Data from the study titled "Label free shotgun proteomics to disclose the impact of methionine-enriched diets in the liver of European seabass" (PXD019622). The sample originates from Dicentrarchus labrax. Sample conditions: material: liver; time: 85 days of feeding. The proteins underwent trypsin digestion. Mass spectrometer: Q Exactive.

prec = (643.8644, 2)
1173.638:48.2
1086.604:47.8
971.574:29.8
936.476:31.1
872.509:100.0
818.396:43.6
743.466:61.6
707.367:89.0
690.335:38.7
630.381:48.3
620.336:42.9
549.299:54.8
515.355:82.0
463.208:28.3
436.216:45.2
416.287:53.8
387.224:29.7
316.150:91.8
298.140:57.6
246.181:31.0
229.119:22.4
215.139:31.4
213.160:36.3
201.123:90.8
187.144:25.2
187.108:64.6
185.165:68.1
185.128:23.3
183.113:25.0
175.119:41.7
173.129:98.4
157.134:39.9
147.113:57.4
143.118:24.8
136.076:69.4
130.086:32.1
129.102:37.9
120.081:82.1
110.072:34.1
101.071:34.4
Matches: {"ISDVELDVGLVK": "99%"}
Modified residues: none
Monoisotopic mass: 1285.7129 Da
Cleavages seen: 10 of 11
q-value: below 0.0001
Protein match: EMILIN-1 (LOC127351004, A0A8C4HRE7)
Precursor neutral mass: 1285.714 Da
Interpreted peaks:
1173.638:48.2 [y11]
1086.604:47.8 [y10]
971.574:29.8 [y9]
936.476:31.1 [unknown]
872.509:100.0 [y8]
818.396:43.6 [unknown]
743.466:61.6 [y7]
707.367:89.0 [unknown]
690.335:38.7 [unknown]
630.381:48.3 [y6]
620.336:42.9 [unknown]
549.299:54.8 [unknown]
515.355:82.0 [y5]
463.208:28.3 [unknown]
436.216:45.2 [unknown]
416.287:53.8 [y4]
387.224:29.7 [unknown]
316.150:91.8 [b3]
298.140:57.6 [b3-H2O]
246.181:31.0 [y2]
229.119:22.4 [internal-VE]
215.139:31.4 [unknown]
213.160:36.3 [internal-LV]
201.123:90.8 [b2]
187.144:25.2 [unknown]
187.108:64.6 [unknown]
185.165:68.1 [internal-LV-CO]
185.128:23.3 [unknown]
183.113:25.0 [b2-H2O]
175.119:41.7 [unknown]
173.129:98.4 [a2]
157.134:39.9 [unknown]
147.113:57.4 [y1]
143.118:24.8 [unknown]
136.076:69.4 [unknown]
130.086:32.1 [y1-NH3]
129.102:37.9 [y1-H2O]
120.081:82.1 [unknown]
110.072:34.1 [unknown]
101.071:34.4 [unknown]